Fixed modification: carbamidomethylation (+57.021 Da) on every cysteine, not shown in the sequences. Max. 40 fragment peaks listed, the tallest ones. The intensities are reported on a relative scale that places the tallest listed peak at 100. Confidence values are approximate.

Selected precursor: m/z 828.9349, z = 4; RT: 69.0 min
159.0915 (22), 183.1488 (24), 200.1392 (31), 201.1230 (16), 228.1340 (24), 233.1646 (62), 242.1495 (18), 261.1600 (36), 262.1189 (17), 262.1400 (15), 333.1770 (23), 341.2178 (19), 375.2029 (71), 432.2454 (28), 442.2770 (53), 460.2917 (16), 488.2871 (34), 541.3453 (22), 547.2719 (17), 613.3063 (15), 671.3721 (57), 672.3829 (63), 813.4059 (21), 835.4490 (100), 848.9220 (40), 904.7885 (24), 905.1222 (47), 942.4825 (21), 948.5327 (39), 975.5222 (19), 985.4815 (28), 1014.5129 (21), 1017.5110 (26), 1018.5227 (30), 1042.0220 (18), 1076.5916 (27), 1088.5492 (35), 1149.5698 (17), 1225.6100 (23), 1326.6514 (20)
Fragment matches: int NL-CO (200.1392); int NL (228.1340); a2 (233.1646); b2 (261.1600); int FN (262.1189); y2 (262.1400); y3 (333.1770); int NLI (341.2178); b3 (375.2029); y4 (432.2454); a4 (460.2917); b4 (488.2871); y5 (547.2719); y11 2+ (613.3063); b12 2+ (672.3829); y15 2+ (813.4059); y16 2+ (848.9220); y25 3+ (904.7885); y25 3+ M+1 (905.1222); y26 3+ (942.4825); y18 2+ (985.4815); y9 (1017.5110); y9 M+1 (1018.5227); y19 2+ (1042.0220); y10 (1088.5492); y21 2+ (1149.5698); y11 (1225.6100); y12 (1326.6514)
Suggested sequence: LFNLIASKQTNLCLAADLTHADEILDVADK, 99%
Molecular formula: C145H238N38O48S | Theoretical neutral mass: 3311.7071 Da | Matched intensity: 66% | Bond coverage: 17 of 29 | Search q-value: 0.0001 | From protein: Uridine 5'-monophosphate synthase (r-l, Q01637) | Position in protein: 249-278 | Precursor neutral mass: 3311.710 Da
Another precursor seems to contribute: NAGATCYMNSVLQQLYMVPAVR, charge 3, m/z 829.41; its peaks: y4 (442.2770); y5 (541.3453); y7 (835.4490); y8 (948.5327); y9 (1076.5916)

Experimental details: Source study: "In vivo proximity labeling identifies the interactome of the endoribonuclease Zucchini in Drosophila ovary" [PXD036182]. Origin (species): Drosophila melanogaster. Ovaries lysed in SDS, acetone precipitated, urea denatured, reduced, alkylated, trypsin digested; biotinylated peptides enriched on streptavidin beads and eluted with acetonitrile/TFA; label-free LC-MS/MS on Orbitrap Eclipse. Sample details: material: ovary; genotype: transgenic Zucchini-TurboID; treatment: bait: Zucchini-TurboID; extract: streptavidin-enriched biotinylated peptides. The peptides result from digestion with trypsin. The mass spectrometer used was Orbitrap Eclipse, with HCD as the fragmentation method.